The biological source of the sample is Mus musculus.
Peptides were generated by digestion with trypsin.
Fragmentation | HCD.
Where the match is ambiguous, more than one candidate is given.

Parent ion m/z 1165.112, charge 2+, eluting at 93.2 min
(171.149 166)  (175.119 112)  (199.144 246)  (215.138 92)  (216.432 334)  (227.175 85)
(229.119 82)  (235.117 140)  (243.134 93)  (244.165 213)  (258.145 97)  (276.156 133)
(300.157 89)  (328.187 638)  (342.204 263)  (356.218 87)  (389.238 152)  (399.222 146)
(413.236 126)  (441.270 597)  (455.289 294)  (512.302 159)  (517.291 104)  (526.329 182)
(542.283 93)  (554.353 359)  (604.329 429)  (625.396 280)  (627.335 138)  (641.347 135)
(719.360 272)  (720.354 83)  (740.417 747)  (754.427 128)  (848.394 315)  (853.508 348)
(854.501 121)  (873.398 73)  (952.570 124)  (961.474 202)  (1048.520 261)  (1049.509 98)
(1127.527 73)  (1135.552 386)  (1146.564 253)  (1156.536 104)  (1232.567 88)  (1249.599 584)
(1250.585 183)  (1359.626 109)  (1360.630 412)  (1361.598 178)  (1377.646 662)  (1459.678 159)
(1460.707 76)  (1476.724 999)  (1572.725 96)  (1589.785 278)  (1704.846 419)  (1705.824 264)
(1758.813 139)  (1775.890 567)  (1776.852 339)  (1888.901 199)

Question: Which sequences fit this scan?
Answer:
1. VVELLADIVQNSSLEDSQIEK (99%)

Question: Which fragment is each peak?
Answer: 171.15 is a2, 199.14 is b2, 215.14 is internal EL-CO, 227.18 is internal LL, 229.12 is internal VE, 243.13 is internal EL, 258.15 is y2-H2O, 276.16 is y2, 300.16 is internal LAD, 328.19 is b3, 342.20 is internal VEL, 356.22 is internal ELL, 389.24 is y3, 399.22 is internal ADIV, 413.24 is internal LLAD, 441.27 is b4, 455.29 is internal VELL, 517.29 is y4, 554.35 is b5, 604.33 is y5, 625.40 is b6, 719.36 is y6, 740.42 is b7, 848.39 is y7, 853.51 is b8, 952.57 is b9, 961.47 is y8, 1048.52 is y9, 1135.55 is y10, 1232.57 is y11-NH3, 1249.60 is y11, 1359.63 is y12-H2O, 1360.63 is y12-NH3, 1377.65 is y12, 1459.68 is y13-NH3, 1476.72 is y13, 1589.79 is y14, 1704.85 is y15, 1758.81 is y16-NH3, 1775.89 is y16

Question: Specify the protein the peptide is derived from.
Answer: Cytochrome b-c1 complex subunit 1, mitochondrial (Uqcrc1, Q9CZ13), residues 143 to 163.

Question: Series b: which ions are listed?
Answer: b2, b3, b4, b5, b6, b7, b8 and b9.